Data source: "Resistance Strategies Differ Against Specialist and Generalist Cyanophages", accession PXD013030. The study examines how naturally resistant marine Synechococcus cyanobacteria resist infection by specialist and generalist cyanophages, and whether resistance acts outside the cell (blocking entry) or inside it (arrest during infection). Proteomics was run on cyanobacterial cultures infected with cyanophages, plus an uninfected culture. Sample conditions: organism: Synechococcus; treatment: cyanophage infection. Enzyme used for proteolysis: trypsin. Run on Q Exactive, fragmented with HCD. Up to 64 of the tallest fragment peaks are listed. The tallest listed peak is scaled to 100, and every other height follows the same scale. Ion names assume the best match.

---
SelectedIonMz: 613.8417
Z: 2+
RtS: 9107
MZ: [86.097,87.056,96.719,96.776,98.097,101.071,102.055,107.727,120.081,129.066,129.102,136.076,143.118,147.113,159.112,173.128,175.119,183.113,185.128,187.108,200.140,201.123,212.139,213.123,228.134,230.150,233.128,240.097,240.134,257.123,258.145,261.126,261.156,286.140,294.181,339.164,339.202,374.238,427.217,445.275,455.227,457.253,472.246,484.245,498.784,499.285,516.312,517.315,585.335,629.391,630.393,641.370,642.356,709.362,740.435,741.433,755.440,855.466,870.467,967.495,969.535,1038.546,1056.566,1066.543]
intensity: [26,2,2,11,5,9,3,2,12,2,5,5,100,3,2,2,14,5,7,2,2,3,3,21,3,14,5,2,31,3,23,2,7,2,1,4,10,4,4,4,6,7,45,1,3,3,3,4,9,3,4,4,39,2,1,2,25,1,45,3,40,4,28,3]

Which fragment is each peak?
175.119,y1
870.467,y8
969.535,y9
1056.566,y10
258.145,b2
455.227,y4-NH3
1038.546,y10-H2O
240.134,b2-H2O
339.202,b3-H2O
143.118,a1
230.150,a2
159.112,SV-CO internal
187.108,SV internal
286.140,DLG internal
86.097,Imm-L/I
102.055,Imm-E

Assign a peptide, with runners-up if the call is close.
[Carbamidomethyl]-LSVDLGLPAER - 0.85

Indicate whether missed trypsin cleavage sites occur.
It has none.